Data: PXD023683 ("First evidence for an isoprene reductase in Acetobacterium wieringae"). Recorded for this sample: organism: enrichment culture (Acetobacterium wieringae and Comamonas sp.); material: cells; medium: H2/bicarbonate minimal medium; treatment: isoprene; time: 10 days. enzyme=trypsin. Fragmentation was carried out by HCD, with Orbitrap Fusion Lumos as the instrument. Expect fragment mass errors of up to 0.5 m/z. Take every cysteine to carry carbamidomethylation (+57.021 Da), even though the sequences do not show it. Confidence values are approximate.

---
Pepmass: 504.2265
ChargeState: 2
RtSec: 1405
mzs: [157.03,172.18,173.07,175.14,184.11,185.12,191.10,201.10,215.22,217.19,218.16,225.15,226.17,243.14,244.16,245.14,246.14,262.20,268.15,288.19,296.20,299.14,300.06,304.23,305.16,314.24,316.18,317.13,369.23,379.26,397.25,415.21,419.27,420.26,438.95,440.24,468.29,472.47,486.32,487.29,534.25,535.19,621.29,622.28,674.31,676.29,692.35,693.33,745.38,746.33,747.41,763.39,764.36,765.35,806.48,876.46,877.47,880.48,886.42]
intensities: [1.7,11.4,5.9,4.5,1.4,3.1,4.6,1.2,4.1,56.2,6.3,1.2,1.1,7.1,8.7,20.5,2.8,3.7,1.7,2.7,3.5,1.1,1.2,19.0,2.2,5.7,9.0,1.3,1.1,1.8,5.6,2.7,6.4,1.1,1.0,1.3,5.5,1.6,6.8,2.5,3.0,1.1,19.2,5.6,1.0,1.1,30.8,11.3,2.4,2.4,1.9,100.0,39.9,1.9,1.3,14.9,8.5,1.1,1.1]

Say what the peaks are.
- y1, 175.14
- a2, 217.19
- b2, 245.14
- a3, 288.19
- y2, 304.23
- b3, 316.18
- y3, 419.27
- y3 isotope, 420.26
- y4, 534.25
- y4 isotope, 535.19
- y5, 621.29
- y5 isotope, 622.28
- y6, 692.35
- y6 isotope, 693.33
- y7-H2O, 745.38
- y7-NH3, 746.33
- y7, 763.39
- y7 isotope, 764.36
- y8, 876.46
- y8 isotope, 877.47

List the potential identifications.
MLAASDDER
Assignment confidence: 0.99

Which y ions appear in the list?
y1, y2, y3, y4, y5, y6, y7 and y8.

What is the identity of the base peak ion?
For m/z 763.39, the assignment is y7: the last 7 residues (AASDDER), charge 1+.

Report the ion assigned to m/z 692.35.
Ion y6 is the peak at m/z 692.35: the last 6 residues (ASDDER), charge 1+.